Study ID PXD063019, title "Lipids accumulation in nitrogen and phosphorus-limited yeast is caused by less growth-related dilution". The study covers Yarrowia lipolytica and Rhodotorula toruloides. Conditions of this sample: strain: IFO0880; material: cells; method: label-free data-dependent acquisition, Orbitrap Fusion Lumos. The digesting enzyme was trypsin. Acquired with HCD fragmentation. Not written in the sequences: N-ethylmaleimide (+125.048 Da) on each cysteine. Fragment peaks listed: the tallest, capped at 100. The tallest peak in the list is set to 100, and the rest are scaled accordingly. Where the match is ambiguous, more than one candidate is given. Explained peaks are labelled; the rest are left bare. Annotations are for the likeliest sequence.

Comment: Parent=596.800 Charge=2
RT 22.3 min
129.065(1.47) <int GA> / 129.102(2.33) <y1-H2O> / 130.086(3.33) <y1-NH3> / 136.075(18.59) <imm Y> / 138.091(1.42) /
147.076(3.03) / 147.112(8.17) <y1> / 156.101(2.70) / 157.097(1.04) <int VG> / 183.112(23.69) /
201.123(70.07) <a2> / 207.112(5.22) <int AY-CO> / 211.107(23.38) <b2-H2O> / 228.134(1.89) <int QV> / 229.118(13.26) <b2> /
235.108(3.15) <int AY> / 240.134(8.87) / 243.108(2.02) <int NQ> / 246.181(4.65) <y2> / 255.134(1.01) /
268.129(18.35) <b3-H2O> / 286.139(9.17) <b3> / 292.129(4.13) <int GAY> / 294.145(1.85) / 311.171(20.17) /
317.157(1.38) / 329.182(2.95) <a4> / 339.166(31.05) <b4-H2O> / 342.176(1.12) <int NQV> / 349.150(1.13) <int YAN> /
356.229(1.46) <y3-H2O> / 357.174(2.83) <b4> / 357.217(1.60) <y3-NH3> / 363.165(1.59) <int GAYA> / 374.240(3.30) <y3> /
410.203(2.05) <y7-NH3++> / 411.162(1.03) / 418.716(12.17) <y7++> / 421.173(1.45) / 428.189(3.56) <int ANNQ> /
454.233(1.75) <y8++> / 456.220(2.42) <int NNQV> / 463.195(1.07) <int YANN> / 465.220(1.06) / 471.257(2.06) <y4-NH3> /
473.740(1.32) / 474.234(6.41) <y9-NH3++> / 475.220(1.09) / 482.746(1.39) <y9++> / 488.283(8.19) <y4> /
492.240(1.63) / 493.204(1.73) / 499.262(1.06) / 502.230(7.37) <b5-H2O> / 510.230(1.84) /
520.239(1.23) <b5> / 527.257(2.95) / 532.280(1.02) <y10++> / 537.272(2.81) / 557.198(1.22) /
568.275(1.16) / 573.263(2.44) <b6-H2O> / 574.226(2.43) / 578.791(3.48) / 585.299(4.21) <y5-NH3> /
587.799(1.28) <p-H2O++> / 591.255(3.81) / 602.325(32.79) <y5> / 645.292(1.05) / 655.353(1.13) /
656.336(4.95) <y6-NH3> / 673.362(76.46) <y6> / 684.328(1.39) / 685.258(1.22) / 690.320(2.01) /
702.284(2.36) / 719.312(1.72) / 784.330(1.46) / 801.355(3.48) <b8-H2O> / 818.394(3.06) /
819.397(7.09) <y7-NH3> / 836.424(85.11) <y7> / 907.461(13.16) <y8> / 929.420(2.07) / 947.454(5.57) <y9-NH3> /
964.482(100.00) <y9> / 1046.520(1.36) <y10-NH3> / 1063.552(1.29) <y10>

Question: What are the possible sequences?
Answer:
#1 EVGAYANNQVK: 99%